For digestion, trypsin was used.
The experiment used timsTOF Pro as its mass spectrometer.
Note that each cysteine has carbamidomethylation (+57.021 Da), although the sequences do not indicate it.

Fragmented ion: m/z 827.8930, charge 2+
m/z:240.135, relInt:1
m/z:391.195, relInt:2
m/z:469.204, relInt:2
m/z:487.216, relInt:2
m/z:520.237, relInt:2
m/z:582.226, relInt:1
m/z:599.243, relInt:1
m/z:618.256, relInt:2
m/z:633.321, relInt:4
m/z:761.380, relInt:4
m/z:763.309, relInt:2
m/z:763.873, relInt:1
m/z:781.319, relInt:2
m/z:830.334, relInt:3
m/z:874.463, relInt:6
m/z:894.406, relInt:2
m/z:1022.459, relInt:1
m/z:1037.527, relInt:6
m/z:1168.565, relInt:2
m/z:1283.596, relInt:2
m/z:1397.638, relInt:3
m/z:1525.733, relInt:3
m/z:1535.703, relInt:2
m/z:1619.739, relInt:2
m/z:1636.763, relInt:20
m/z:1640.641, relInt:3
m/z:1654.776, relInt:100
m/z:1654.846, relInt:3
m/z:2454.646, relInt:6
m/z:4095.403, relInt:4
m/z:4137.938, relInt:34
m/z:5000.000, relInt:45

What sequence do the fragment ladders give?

Precursor m/z = 827.8930, charge = 2+, neutral mass = 1653.771 Da.

The y ladder begins at 19.018 (water plus a proton) and is read from the C-terminus:
y(n) 391.195: +372.177 = tentatively W + W
y(n) 520.237: +129.042 = E
y(n) 633.321: +113.084 = L/I
y(n) 761.380: +128.059 = Q
y(n) 874.463: +113.083 = L/I
y(n) 1037.527: +163.064 = Y
y(n) 1168.565: +131.038 = M
y(n) 1283.596: +115.031 = D
y(n) 1397.638: +114.042 = N
y(n) 1525.733: +128.095 = K
End of the y ladder to MH+: 129.05 = E

The b series is read from the N-terminus and starts from a proton (1.007):
b(n) 487.216: +486.209 = a gap (residues unknown)
b(n) 618.256: +131.040 = M
b(n) 781.319: +163.063 = Y
b(n) 894.406: +113.087 = L/I
b(n) 1022.459: +128.053 = Q

That gives EKNDMYLQLE<372.177>; these steps do not settle the rest. Mass does not tell L from I, so L stands for either.

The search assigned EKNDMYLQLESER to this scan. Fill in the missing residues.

SER weighs 372.176, for the gap of 372.177.
The peptide's calculated mass is 1653.767 Da.

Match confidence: secure
Fragment assignments: 240.135 (b2-H2O), 391.195 (y3), 469.204 (b4-H2O), 487.216 (b4), 520.237 (y4), 618.256 (b5), 633.321 (y5), 761.380 (y6), 763.309 (b6-H2O), 781.319 (b6), 874.463 (y7), 894.406 (b7), 1022.459 (b8), 1037.527 (y8), 1168.565 (y9), 1283.596 (y10), 1397.638 (y11), 1525.733 (y12), 1654.776 (prec)